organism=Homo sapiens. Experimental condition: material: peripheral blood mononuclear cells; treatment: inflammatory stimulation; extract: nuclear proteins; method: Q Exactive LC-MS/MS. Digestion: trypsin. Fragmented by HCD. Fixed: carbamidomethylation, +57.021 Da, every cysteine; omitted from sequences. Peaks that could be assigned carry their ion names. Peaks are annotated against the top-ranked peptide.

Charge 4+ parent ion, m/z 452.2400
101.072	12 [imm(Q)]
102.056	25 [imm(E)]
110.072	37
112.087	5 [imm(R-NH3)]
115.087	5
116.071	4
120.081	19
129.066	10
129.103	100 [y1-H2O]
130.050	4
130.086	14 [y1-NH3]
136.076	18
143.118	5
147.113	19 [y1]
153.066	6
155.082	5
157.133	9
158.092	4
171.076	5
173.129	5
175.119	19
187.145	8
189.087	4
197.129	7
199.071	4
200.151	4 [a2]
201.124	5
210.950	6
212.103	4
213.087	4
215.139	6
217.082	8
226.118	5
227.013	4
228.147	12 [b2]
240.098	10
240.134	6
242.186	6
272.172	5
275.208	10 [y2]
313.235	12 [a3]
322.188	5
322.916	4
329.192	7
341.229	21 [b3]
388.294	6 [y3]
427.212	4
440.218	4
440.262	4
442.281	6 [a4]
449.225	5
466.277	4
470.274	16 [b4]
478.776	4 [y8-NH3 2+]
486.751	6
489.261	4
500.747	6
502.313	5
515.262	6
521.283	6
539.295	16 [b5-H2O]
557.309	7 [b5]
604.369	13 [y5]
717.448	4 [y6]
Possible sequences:
1) RAIESM[Oxidation]EQQLSELKK (firm)
Mods: oxidation on M6
Calculated monoisotopic mass: 1804.9353 Da
Error: -2.4 ppm
Cleavages seen: 9 of 14
Source protein: Nucleoprotein TPR (TPR, P12270)
Species: Homo sapiens
Observed mass: 1804.931 Da
Order not shown by the fragments: R1-A2, M6-Q9, S11-E12